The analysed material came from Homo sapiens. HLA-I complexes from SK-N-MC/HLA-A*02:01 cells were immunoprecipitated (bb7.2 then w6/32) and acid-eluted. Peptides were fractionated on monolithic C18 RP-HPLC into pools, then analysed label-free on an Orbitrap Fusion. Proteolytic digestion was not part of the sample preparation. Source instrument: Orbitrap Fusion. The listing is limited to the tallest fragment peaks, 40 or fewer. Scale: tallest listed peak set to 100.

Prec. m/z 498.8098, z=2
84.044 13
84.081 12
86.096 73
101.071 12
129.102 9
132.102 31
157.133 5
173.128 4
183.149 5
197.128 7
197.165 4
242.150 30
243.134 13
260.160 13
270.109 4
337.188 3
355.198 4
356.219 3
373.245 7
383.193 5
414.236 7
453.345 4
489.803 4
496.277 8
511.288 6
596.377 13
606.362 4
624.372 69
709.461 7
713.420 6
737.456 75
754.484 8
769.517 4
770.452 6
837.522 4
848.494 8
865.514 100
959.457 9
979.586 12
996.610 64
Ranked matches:
  KLDGPILQI, probability 0.98
PTMs: none; Molecular formula: C46H81N11O13; Precursor error: +3.5 ppm; Bonds covered: 5 of 8; Protein match: Zinc finger CCHC domain-containing protein 8 (ZCCHC8, Q6NZY4); Position in protein: 89-97; Organism: Homo sapiens; Observed mass: 995.605 Da; Residues whose order the peaks leave open: K1-G4
Marked peaks:
ion	m/z
imm. Q-NH3	84.044
imm. K-NH3	84.081
imm. L/I	86.096
imm. Q	101.071
y1+	132.102
y2-H2O+	242.150
y2-NH3+	243.134
y2+	260.160
int. DGP	270.109
y3-NH3+	356.219
y3+	373.245
int. LDGP	383.193
b4+	414.236
prec-H2O++	489.803
b5+	511.288
a6+	596.377
b6-H2O+	606.362
b6+	624.372
a7+	709.461
b7+	737.456
a8+	837.522
b8-NH3+	848.494
b8+	865.514
prec+	996.610